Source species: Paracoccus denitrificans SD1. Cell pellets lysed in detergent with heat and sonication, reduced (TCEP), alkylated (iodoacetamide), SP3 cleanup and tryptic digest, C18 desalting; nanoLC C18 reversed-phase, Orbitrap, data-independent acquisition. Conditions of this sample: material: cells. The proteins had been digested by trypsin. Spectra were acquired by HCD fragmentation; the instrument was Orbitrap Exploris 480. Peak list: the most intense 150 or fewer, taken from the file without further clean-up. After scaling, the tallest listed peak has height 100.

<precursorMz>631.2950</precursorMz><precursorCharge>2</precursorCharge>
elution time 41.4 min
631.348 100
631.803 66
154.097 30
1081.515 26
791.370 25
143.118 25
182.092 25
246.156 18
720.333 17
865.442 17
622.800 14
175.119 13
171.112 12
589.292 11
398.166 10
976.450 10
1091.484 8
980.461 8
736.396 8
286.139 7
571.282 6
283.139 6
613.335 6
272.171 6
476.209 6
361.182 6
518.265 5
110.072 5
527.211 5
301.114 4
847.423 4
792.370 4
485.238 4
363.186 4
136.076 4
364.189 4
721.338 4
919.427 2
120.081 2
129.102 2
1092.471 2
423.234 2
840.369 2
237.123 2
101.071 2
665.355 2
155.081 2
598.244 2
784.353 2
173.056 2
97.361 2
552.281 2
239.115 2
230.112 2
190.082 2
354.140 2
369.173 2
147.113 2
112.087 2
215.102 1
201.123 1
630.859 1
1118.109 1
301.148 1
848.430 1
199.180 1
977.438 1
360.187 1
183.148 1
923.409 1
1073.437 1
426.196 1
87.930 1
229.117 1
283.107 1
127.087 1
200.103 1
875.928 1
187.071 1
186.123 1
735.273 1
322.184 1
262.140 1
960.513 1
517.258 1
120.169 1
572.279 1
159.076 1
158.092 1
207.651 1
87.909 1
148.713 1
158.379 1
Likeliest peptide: GLDGQAMLDDAR
ID confidence: very strong
Other contenders: none found
Formula: C50H84N16O20S | Explained intensity: 30% | Protein: TRAP dicarboxylate transporter-DctP subunit (Pden_3497, A1B7S3) | Location: 321-332 | Measured neutral mass: 1260.575 Da | Order taken from the database: G1-L2
Peaks accounted for: imm. Q = 101.07 | imm. R-NH3 = 112.09 | a2 = 143.12 | y1-NH3 = 158.09 | b2 = 171.11 | y1 = 175.12 | y2 = 246.16 | b3 = 286.14 | int(DGQ) = 301.11 | y3 = 361.18 | y4 = 476.21 | y5-H2O = 571.28 | y5 = 589.29 | y6 = 720.33 | y6 M+1 = 721.34 | y7 = 791.37 | y7 M+1 = 792.37 | y8 = 919.43 | y9 = 976.45 | y10 = 1091.48